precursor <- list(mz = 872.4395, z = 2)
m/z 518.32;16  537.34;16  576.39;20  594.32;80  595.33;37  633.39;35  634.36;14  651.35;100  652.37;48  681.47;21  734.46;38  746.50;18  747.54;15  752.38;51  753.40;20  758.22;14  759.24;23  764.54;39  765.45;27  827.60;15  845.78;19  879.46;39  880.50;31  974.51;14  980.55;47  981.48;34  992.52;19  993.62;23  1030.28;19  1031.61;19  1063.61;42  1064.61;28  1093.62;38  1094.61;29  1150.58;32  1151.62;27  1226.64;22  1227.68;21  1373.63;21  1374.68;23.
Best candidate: (ac)-ATGVFYALDLGGTNFR, probability 85%
Modifications: acetylation on the N-terminus
Calculated monoisotopic mass: 1742.8628 Da
Mass error: +1.0 ppm
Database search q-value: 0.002
Protein match: Phosphotransferase (TCDM_04644, V5BQ43)
Taxon: Trypanosoma cruzi
Precursor neutral mass: 1742.864 Da
Order not shown by the fragments: A1-V4, T13-R16
Ions assigned: b_5 at 518.32 | y_4 at 537.34 | y_5-H2O at 576.39 | y_5 at 594.32 | y_5 13C at 595.33 | y_6 at 651.35 | y_6 13C at 652.37 | b_6 at 681.47 | b_7-H2O at 734.46 | y_7-H2O at 746.50 | b_7 at 752.38 | b_7 13C at 753.40 | y_7 at 764.54 | y_8 at 879.46 | y_9-H2O at 974.51 | b_9 at 980.55 | b_9 13C at 981.48 | y_9 at 992.52 | y_10 at 1063.61 | y_10 13C at 1064.61 | b_10 at 1093.62 | b_10 13C at 1094.61 | b_11 at 1150.58 | b_11 13C at 1151.62 | y_11 at 1226.64 | y_11 13C at 1227.68 | y_12 at 1373.63 | y_12 13C at 1374.68

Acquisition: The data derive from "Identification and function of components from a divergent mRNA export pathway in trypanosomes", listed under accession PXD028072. The sample comes from Trypanosoma cruzi Dm28c. Sample details: strain: Dm28c; genotype: wild type. The sample was digested using trypsin. Recorded on LTQ Orbitrap XL ETD. MS2 resolution: low (0.5 m/z tolerance).